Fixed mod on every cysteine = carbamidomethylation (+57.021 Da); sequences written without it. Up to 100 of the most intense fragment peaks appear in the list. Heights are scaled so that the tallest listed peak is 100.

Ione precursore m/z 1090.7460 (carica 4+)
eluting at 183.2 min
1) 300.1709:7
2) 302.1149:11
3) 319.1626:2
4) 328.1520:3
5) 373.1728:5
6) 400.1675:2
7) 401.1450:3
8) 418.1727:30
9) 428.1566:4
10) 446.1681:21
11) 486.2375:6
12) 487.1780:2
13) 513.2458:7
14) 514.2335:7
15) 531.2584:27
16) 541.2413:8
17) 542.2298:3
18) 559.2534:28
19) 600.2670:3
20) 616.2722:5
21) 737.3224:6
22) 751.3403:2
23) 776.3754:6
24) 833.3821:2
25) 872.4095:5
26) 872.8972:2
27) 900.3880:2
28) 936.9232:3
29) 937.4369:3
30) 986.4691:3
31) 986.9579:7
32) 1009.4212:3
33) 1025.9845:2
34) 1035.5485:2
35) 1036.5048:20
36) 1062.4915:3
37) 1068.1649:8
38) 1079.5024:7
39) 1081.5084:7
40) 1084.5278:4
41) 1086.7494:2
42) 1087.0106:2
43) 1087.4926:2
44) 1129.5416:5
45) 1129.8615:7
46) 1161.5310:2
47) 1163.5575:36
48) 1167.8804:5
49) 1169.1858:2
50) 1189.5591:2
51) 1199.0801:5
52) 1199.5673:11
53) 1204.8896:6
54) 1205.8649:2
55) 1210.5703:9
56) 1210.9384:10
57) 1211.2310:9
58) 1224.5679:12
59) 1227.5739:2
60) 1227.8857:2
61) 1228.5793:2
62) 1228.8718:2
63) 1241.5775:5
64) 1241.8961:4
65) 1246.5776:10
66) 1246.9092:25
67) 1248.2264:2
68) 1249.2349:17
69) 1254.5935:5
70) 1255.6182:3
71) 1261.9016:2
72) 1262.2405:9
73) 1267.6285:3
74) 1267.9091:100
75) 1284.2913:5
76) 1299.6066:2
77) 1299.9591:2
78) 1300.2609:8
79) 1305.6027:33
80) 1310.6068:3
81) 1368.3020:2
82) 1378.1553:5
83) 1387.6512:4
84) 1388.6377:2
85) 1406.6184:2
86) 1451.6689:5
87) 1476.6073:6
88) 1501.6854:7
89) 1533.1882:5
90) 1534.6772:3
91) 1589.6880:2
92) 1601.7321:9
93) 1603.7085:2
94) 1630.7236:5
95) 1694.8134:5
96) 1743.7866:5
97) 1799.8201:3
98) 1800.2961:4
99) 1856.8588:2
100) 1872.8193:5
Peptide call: GSDWLGDQDAIHYM[Oxidation]TEQAPASVVELENYGMPFSRTEDGK
Est. probability: 99%
Modifications: oxidation on M14 | Calculated monoisotopic mass: 4358.9372 Da | Precursor mass error: +4.0 ppm | Share of listed intensity explained: 61% | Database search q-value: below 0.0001 | Observed mass: 4358.955 Da | Residues whose order the peaks leave open: G1-W4, A10-I11, T15-Q17, P19-A20, S21-V22, G29-M30, P31-E36, D37-K39
Peak identities:
- internal-WL, 300.1709
- internal-DW, 302.1149
- y3, 319.1626
- a4, 418.1727
- b4-18, 428.1566
- b4, 446.1681
- a5, 531.2584
- b5-18, 541.2413
- b5, 559.2534
- b6, 616.2722
- y13^2, 751.3403
- y15^2, 872.4095
- y16^2, 936.9232
- y17^2, 986.4691
- b18-17^2, 1009.4212
- y9, 1036.5048
- y28^3, 1068.1649
- y19^2, 1079.5024
- y30^3, 1129.5416
- y21^2, 1163.5575
- y31^3, 1167.8804
- y22^2, 1199.0801
- y32^3, 1210.5703
- y11, 1224.5679
- y23-17^2, 1254.5935
- y34^3, 1267.9091
- y35^3, 1305.6027
- y25^2, 1378.1553
- y12, 1387.6512
- y26^2, 1451.6689
- y13, 1501.6854
- y27^2, 1533.1882
- y28^2, 1601.7321
- y14, 1630.7236
- y15, 1743.7866
- y16, 1872.8193

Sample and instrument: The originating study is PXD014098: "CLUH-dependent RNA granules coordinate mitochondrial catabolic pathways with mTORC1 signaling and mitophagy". organism=Mus musculus. Conditions of this sample: material: primary hepatocytes; genotype: liver-specific Cluh knockout. Digestion of the proteins employed trypsin. Data were collected with HCD fragmentation on Q Exactive.